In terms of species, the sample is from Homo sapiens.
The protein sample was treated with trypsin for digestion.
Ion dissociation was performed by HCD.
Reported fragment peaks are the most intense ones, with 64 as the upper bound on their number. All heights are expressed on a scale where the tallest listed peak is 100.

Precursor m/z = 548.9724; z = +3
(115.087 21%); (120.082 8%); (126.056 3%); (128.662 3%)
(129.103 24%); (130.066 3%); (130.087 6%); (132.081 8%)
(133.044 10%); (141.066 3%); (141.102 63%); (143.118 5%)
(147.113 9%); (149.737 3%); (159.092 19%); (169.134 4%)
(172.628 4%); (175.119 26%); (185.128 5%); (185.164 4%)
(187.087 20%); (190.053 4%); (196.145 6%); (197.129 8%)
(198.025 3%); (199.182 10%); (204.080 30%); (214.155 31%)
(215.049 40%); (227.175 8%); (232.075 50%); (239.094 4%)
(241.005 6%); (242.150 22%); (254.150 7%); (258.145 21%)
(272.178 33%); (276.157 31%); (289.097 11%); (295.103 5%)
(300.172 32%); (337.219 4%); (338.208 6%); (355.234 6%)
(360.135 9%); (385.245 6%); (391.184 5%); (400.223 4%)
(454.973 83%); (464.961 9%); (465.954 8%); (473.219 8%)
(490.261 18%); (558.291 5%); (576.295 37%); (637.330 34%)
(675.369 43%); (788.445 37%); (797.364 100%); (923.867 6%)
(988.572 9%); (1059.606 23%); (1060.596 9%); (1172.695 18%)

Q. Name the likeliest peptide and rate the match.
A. AC[Carbamidomethyl]QIIASILVGKDEK (99%)

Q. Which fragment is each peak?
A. 129.10 = y1-H2O | 130.07 = y2-NH3++ | 130.09 = y1-NH3 | 133.04 = imm C(cam) | 147.11 = y1 | 187.09 = y3-H2O++ | 204.08 = a2 | 232.08 = b2 | 258.15 = y2-H2O | 276.16 = y2 | 355.23 = internal-QII | 360.14 = b3 | 385.25 = internal-IIAS | 391.18 = y3 | 400.22 = internal-VGKD | 473.22 = b4 | 558.29 = y5-H2O | 576.30 = y5 | 675.37 = y6 | 788.45 = y7 | 988.57 = y9 | 1059.61 = y10 | 1172.70 = y11

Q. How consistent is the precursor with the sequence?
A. Computed m/z 548.9712, giving +2.3 ppm error.

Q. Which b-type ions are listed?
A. b2, b3 and b4.

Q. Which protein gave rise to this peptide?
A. DNA-directed RNA polymerase III subunit RPC1 (POLR3A, O14802), residues 564 to 578.